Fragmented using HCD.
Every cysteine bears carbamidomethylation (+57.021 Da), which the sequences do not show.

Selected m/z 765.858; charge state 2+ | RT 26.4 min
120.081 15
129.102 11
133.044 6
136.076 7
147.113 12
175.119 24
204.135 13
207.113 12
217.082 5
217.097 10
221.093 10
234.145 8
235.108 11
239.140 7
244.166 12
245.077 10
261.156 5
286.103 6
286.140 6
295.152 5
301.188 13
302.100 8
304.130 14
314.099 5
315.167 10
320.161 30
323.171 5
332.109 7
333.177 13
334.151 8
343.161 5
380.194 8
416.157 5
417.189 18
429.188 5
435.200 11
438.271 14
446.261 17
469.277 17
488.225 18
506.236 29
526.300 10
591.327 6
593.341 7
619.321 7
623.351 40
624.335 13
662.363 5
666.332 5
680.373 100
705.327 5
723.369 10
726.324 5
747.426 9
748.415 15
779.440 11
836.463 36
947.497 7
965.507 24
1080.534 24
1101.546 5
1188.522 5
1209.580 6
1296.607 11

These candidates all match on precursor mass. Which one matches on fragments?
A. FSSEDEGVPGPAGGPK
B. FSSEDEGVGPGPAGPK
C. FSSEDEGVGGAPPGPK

Answer B: FSSEDEGVGPGPAGPK. Ion types: b and y; matched: 12 for A, 14 for B and 12 for C.

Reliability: 0.99
What each peak is: 147.11 -> y1 +K | 244.17 -> y2 +P | 301.19 -> y3 +G | 469.28 -> y5 +PA | 526.30 -> y6 +G | 623.35 -> y7 +P | 680.37 -> y8 +G | 779.44 -> y9 +V | 836.46 -> y10 +G | 965.51 -> y11 +E | 1080.53 -> y12 +D | 1209.58 -> y13 +E | 1296.61 -> y14 +S | 235.11 -> b2 +FS | 129.10 -> y1-H2O | 947.50 -> y11-H2O | 217.10 -> b2-H2O | 304.13 -> b3-H2O | 207.11 -> a2 | 217.08 -> SE internal | 245.08 -> ED internal | 286.14 -> EGV internal | 302.10 -> DEG internal | 314.10 -> SED-H2O internal | 323.17 -> PGPA internal | 332.11 -> SED internal | 343.16 -> EGVG internal | 380.19 -> PGPAG internal | 120.08 -> imm. F